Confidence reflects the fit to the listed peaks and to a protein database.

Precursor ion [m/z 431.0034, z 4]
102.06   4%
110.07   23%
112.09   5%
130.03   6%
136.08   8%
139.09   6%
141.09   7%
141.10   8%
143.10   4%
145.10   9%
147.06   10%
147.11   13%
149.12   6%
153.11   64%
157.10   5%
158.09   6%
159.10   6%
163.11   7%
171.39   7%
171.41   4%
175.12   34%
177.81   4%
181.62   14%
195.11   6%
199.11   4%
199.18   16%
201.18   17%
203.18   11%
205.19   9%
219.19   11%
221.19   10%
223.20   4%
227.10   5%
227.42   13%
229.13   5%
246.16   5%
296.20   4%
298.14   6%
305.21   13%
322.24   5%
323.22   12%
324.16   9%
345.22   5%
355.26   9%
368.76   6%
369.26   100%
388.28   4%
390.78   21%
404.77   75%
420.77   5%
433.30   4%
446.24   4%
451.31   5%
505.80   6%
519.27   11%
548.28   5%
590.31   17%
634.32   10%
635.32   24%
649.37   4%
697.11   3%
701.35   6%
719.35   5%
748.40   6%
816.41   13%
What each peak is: 175.12 -> y1, 246.16 -> y2, 345.22 -> y3, 519.27 -> y4, 590.31 -> y5, 719.35 -> y6, 816.41 -> y7, 369.26 -> b1^2, 404.77 -> b2^2, 158.09 -> y1-NH3, 229.13 -> y2-NH3, 701.35 -> y6-H2O, 298.14 -> internal-PEA, 324.16 -> internal-PPE, 102.06 -> E immonium, 112.09 -> R-NH3 immonium
Ranking:
1. [iTRAQ8plex]-K[iTRAQ8plex]APPEAC[Propionamide]VAR: 90%
Modified residues: an iTRAQ 8-plex tag on the N-terminus, an iTRAQ 8-plex tag on K1 and propionamide on C7
Chemical formula: C61[13C]14H129N21[15N]2O20S
Cleavages seen: 9 of 9
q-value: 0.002
Precursor neutral mass: 1719.984 Da
Residues whose order the peaks leave open: none

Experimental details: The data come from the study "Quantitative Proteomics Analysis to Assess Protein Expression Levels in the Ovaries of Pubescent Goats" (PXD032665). In terms of species, the sample is from Capra hircus. Sample conditions: strain: Anhui white goat; material: ovary; itraq mix: prepubertal and pubertal ovaries. For digestion, trypsin was used. Instrument = Q Exactive HF.